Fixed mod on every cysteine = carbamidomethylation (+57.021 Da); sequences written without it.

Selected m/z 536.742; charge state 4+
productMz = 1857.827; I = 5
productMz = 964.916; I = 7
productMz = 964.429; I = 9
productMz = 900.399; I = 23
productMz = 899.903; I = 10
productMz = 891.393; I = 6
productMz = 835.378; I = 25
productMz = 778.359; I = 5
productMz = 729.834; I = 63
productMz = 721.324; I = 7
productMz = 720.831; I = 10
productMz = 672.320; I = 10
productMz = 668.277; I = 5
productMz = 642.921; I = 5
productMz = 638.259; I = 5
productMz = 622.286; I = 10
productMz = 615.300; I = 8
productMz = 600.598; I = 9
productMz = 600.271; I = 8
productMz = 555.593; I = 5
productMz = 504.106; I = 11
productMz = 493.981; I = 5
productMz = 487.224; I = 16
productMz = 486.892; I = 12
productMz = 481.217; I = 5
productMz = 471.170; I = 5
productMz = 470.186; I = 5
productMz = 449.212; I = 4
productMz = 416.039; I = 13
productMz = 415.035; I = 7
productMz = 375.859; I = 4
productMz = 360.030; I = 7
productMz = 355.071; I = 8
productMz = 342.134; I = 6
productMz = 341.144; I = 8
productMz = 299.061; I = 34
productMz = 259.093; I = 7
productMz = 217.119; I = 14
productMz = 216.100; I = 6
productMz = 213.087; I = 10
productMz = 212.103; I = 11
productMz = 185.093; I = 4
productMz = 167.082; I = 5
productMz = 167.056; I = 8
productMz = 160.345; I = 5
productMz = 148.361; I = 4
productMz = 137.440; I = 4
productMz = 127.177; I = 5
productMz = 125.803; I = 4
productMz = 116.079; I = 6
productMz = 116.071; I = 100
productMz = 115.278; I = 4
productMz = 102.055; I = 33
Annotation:
ion	m/z
Imm-E	102.06
y1	116.07
internal DP-CO	185.09
internal PN	212.10
internal DP	213.09
b2	216.10
y2	217.12
internal EE	259.09
internal PNE	341.14
internal PNEE	470.19
b13+++	486.89
b13+++ 13C	487.22
b16+++	600.27
b10++	615.30
b12++	672.32
b13-H2O++	720.83
b13-NH3++	721.32
b13++	729.83
b14++	778.36
b15++	835.38
b16-NH3++	891.39
b16++	899.90
b17++	964.43
First choice: SQDNRKKEQDGGDPNEETP
Confidence: very strong, 99%
PTMs: none
Chemical formula: C84H134N28O38
Calculated mass: 2142.9414 Da
Precursor neutral mass: 2142.939 Da
Specificity: one end was not made by the enzyme

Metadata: The specimen is from Homo sapiens. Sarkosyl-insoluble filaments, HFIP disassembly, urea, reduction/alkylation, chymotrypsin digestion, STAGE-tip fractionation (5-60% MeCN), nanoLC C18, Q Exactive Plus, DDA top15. Recorded for this sample: material: prefrontal cortex, sarkosyl-insoluble filament extract; clinical group: FTLD-TDP type C; extract: sarkosyl-insoluble, chymotrypsin digest; fraction: 5. Enzyme: chymotrypsin. Precursors were fragmented using HCD; instrument: Q Exactive Plus.